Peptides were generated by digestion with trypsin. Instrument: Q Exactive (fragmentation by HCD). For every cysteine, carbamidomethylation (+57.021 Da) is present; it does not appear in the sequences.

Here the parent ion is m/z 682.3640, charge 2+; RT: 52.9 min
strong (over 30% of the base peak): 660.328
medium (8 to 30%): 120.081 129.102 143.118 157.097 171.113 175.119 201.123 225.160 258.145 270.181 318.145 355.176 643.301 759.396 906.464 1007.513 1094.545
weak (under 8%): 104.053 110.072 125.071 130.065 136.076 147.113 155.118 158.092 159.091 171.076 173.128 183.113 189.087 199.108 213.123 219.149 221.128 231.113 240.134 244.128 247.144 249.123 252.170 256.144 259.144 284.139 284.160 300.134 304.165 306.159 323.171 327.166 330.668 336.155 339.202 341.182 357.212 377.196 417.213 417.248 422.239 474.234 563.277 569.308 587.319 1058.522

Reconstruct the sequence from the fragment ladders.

Neutral precursor mass: 1362.713 Da, from m/z 682.3640 at charge 2+.

y-ion ladder, read starting at the C-terminus, from H2O plus a proton (19.018):
y1 175.119: +156.101 = R
y2 306.159: +131.040 = M
y3 377.196: +71.037 = A
y4 563.277: +186.081 = W
y5 660.328: +97.051 = P
y6 759.396: +99.068 = V
y7 906.464: +147.068 = F
y8 1007.513: +101.049 = T
y9 1094.545: +87.032 = S
Step from the final y ion to the whole peptide (MH+): 269.18 = a gap consistent with L/I + R

The b ions, taken from the N-terminus, build up from a proton (1.007):
b ion 157.097: +156.090 = a gap consistent with R, or G + V
b ion 270.181: +113.084 = L/I
b ion 357.212: +87.031 = S

These steps get as far as [156.090]LSTFVPWAMR, leaving the gaps open. L stands for leucine or isoleucine, which have the same mass.

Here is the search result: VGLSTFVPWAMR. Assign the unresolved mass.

156.090 Da is VG, whose residues add up to 156.090.
Its calculated mass is 1362.712 Da, and the precursor gives 1362.713.

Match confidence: high, 99%
Fragment ions:
ion	m/z
immonium M	104.053
immonium F	120.081
a2	129.102
GL-CO internal	143.118
b2	157.097
y1-NH3	158.092
immonium W	159.091
ST-H2O internal	171.076
GL internal	171.113
LS-CO internal	173.128
y1	175.119
LS-H2O internal	183.113
ST internal	189.087
LS internal	201.123
FV-CO internal	219.149
TF-CO internal	221.128
TF-H2O internal	231.113
GLS-H2O internal	240.134
FV internal	247.144
TF internal	249.123
b3-H2O	252.170
PW-CO internal	256.144
GLS internal	258.145
b3	270.181
PW internal	284.139
y2	306.159
STF-H2O internal	318.145
STF internal	336.155
b4-H2O	339.202
PWA internal	355.176
b4	357.212
y3	377.196
y4	563.277
b6-H2O	587.319
y5-NH3	643.301
y5	660.328
y6	759.396
y7	906.464
y8	1007.513
y9	1094.545